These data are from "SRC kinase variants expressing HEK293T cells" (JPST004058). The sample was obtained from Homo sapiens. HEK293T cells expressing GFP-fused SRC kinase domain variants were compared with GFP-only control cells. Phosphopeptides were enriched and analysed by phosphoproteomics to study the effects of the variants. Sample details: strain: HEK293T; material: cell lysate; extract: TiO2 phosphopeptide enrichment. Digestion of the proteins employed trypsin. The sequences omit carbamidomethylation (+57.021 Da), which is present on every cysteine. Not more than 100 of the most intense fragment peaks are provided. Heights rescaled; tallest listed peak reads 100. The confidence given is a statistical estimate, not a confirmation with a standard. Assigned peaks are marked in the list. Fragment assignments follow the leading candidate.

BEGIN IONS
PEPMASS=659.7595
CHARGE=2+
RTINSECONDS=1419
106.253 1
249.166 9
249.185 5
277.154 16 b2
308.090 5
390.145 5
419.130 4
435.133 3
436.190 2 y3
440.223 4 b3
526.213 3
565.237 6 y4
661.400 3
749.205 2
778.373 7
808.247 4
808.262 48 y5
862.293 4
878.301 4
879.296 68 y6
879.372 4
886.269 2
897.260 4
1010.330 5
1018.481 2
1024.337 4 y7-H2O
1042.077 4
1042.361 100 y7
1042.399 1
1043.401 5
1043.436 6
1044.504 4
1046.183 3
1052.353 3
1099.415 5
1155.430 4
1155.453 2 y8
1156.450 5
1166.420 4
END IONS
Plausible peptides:
  YLYAY(+79.97)ECEK (0.99)
Modifications: phosphorylation on Y5; Elemental formula: C57H80N11O21PS; Theoretical neutral mass: 1317.4989 Da; Protein match: AT-rich interactive domain-containing protein 3B (ARID3B, Q8IVW6); Location: 298-306; Species: Homo sapiens; Neutral mass: 1317.504 Da